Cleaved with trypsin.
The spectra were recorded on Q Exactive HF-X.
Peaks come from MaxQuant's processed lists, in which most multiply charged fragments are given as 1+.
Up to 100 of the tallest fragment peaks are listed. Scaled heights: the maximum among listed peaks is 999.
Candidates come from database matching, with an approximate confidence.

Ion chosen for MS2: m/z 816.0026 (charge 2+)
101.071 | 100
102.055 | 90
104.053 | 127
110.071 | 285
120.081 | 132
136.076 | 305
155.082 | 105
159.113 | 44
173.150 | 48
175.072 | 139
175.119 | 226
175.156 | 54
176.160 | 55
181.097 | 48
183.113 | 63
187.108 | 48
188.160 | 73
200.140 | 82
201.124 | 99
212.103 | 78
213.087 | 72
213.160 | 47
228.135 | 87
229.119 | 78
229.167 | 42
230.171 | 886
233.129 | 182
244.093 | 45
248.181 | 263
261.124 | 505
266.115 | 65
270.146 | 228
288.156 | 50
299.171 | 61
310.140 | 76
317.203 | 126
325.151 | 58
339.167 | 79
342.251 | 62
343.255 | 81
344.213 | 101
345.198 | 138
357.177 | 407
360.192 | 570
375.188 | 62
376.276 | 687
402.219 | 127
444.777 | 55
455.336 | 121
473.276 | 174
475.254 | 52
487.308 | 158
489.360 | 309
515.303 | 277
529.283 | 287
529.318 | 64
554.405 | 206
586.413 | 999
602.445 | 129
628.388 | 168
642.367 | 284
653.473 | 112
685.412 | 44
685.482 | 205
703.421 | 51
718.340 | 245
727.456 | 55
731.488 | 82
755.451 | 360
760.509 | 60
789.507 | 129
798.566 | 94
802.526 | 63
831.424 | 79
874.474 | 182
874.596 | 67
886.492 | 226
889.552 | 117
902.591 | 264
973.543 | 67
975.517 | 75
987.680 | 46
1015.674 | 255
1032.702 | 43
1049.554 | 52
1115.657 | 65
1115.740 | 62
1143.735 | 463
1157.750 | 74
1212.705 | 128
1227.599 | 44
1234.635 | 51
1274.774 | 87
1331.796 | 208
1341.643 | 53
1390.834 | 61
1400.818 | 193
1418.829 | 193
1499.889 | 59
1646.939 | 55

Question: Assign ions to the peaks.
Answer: {"imm Y": 136.076, "b2": 175.072, "cleaved tag": 230.171, "b3-H2O": 270.146, "b3": 288.156, "b4-H2O": 357.177, "int VPY": 360.192, "b4": 375.188, "y1": 376.276, "int PYVI": 473.276, "y2": 489.360, "y3": 586.413, "y4": 685.482, "y5": 798.566, "y8": 1157.750}

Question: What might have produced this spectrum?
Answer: SSLSVPYVIVPLK[TMT6plex]
ID confidence: 0.99